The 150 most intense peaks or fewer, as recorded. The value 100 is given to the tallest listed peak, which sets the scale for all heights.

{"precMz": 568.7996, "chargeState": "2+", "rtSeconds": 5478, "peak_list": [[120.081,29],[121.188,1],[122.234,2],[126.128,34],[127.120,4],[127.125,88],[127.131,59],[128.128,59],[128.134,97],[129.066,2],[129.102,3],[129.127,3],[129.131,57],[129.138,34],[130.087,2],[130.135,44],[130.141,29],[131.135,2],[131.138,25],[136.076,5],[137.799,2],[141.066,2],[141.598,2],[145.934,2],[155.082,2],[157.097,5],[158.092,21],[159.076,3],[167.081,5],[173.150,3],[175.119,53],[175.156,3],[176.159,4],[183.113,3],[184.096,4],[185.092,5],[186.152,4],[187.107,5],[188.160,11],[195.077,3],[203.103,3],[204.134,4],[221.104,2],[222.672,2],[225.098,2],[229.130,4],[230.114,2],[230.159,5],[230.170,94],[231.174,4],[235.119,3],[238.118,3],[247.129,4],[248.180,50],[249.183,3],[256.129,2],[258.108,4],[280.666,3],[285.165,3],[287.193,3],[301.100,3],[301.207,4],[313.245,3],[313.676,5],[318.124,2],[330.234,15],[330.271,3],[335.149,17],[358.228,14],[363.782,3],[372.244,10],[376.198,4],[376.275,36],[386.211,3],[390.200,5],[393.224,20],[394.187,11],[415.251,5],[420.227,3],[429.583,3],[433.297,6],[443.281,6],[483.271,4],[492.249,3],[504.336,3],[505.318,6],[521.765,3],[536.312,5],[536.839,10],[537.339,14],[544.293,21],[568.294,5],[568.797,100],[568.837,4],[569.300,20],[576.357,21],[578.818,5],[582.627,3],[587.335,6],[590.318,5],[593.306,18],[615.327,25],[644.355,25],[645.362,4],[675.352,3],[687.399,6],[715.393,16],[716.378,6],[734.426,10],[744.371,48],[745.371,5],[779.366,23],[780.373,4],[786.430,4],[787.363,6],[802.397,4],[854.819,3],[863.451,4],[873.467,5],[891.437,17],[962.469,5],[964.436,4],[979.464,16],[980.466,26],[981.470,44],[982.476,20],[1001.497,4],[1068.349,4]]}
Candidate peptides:
1) (tmt)-QGEAEFAR (0.99)
Precursor error: +1.9 ppm
Share of listed intensity explained: 65%
Backbone bonds with an ion: 7 of 7
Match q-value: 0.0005
Protein: Alpha-actinin-1 (ACTN1, P12814)
Observed mass: 1135.585 Da
Stretches of unproven order: none
Fragment annotation:
  175.12 y1
  393.22 y3
  593.31 y5
  779.37 y7
  358.23 b1
  415.25 b2
  544.29 b3
  615.33 b4
  744.37 b5
  891.44 b6
  962.47 b7
  158.09 y1-NH3
  229.13 y2-NH3
  376.20 y3-NH3
  330.23 a1
  587.34 a4
  716.38 a5
  568.80 precursor²⁺
  258.11 int GEA
  120.08 immonium F
  230.17 cleaved tag
  126.13 reporter
  127.12 reporter
  127.13 reporter
  127.13 reporter
  128.13 reporter
  128.13 reporter
  129.13 reporter
  129.13 reporter
  129.14 reporter
  130.14 reporter
  130.14 reporter
  131.14 reporter
  131.14 reporter
  231.17 cleaved tag iso1
  569.30 precursor²⁺ iso1
  745.37 b5 iso1
  780.37 y7 iso1

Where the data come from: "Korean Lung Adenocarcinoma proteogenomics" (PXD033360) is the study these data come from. Sample organism: Homo sapiens. Recorded for this sample: material: lung tissue; clinical group: never-smoker lung adenocarcinoma without EGFR or ALK alteration; extract: tryptic peptides, high-pH reversed-phase fraction, global proteome; fraction: 8. The digestion used trypsin. The mass spectrometer used was Q Exactive, with HCD as the fragmentation method.